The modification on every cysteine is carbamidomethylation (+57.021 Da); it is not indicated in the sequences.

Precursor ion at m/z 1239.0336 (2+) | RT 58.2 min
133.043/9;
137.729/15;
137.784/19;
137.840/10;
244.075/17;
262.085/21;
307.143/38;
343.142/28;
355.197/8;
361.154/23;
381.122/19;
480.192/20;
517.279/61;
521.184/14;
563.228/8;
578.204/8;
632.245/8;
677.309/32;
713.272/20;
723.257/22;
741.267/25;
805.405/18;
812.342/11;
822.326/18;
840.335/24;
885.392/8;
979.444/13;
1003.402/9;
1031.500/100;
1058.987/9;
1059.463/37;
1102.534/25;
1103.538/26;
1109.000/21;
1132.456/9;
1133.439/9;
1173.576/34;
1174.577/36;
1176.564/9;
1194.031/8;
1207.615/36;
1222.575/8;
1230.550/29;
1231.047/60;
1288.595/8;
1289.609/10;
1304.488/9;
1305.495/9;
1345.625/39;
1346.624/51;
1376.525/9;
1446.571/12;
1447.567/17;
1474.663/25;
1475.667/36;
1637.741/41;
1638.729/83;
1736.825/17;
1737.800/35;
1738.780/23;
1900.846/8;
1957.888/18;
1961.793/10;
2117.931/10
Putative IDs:
* CTVCGYVYEGDAAPEKCPLCK (confidence 99%)
Modified residues: only the fixed ones
Formula: C104H161N27O35S4
Precursor error: -0.2 ppm
Matched intensity: 63%
Bond coverage: 16 of 20
Observed mass: 2476.053 Da
Explained peaks: 133.043: a1, 244.075: b2-18, 262.085: b2, 307.143: y2, 343.142: b3-18, 355.197: internal PEK, 361.154: b3, 381.122: internal CGY, 480.192: internal VCGY, 517.279: y4, 521.184: b4, 578.204: b5, 677.309: y5, 713.272: a6, 723.257: b6-18, 741.267: b6, 805.405: y6, 812.342: a7, 822.326: b7-18, 840.335: b7, 1003.402: b8, 1031.500: y8, 1102.534: y9, 1103.538: y9 13C, 1173.576: y10, 1174.577: y10 13C, 1288.595: y11, 1289.609: y11 13C, 1304.488: b11, 1305.495: b11 13C, 1345.625: y12, 1346.624: y12 13C, 1446.571: b13, 1447.567: b13 13C, 1474.663: y13, 1475.667: y13 13C, 1637.741: y14

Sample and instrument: Enzyme used for proteolysis: trypsin. Instrument used: Orbitrap Exploris 480. Fragmentation used: HCD.